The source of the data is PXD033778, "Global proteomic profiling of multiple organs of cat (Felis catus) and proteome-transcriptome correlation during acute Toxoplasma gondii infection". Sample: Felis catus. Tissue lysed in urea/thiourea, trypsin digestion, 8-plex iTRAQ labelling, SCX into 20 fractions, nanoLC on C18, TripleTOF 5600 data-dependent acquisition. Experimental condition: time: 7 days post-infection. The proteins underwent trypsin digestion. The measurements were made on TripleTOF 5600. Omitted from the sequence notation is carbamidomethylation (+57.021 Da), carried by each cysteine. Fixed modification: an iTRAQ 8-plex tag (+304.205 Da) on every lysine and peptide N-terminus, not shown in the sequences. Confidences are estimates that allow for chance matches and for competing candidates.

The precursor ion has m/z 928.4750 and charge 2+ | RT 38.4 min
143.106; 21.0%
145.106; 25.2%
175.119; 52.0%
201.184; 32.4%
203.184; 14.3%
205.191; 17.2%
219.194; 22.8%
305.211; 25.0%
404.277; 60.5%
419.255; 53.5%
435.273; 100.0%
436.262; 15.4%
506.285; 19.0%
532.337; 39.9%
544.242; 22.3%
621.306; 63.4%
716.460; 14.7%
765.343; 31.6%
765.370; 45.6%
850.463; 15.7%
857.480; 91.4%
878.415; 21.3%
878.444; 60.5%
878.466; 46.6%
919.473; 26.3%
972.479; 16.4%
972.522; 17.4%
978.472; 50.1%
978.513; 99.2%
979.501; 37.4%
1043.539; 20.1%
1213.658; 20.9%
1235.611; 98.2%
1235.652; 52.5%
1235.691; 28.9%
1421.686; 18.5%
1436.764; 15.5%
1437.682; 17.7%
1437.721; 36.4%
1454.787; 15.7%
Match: NSDGSIPMTVDFIR
Est. probability: 0.99
Modified residues: only the fixed ones
Monoisotopic mass: 1854.9453 Da
Precursor mass error: -5.3 ppm
Share of listed intensity explained: 47%
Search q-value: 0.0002
Protein: Hypoxanthine phosphoribosyltransferase (HPRT1, A0ABI7W531)
Assignments: y1 = 175.119, y3 = 435.273, y8 = 978.513, y11 = 1235.652, y13 = 1437.721, b1 = 419.255, b2 = 506.285, b3 = 621.306, b5 = 765.370, b6 = 878.444, b11 = 1421.686, a6 = 850.463, precursor-H2O++ = 919.473, int. PMTVD = 544.242, intact tag = 305.211